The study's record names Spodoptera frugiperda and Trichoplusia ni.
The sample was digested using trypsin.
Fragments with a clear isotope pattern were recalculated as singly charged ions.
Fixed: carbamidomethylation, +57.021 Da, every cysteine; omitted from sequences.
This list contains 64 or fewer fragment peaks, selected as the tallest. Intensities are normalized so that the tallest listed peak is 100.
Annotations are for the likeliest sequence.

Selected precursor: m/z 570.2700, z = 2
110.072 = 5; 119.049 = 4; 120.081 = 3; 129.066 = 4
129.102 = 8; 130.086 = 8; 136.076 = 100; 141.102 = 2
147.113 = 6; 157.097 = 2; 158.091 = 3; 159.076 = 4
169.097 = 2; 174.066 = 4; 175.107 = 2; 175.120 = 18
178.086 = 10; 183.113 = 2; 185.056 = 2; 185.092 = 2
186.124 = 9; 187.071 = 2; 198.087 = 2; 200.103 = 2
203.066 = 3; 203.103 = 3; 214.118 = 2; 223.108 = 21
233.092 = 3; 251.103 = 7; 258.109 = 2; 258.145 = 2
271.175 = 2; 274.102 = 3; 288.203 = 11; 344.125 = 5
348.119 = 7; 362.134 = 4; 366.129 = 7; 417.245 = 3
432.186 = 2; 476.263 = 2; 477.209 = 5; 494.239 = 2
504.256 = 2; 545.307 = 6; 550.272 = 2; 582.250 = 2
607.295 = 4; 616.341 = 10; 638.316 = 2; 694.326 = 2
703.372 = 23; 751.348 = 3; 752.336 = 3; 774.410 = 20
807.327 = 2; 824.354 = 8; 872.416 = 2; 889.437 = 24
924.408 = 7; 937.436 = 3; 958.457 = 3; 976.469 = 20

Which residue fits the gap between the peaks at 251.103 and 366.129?
The peaks are 115.026 apart, matching aspartate (D) with residue mass 115.027.

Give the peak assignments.
136.076 imm Y, 158.091 y1-NH3+, 159.076 internal AS, 175.120 y1+, 185.056 internal SD-H2O, 187.071 internal DA, 200.103 internal AQ, 203.066 internal SD, 223.108 a2+, 233.092 b2-H2O+, 251.103 b2+, 258.109 internal QE, 271.175 y2-NH3+, 274.102 internal SDA, 288.203 y2+, 348.119 b3-H2O+, 366.129 b3+, 417.245 y3+, 545.307 y4+, 616.341 y5+, 703.372 y6+, 774.410 y7+, 872.416 y8-NH3+, 889.437 y8+, 958.457 y9-H2O+, 976.469 y9+

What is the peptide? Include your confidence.
YSDASAQELR
Estimated probability: 99%

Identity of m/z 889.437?
m/z 889.437, ion y8+, the last 8 residues (DASAQELR), charge 1+.

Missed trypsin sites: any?
There are none.

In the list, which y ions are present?
y1, y2, y3, y4, y5, y6, y7, y8 and y9.

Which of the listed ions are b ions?
b2 and b3.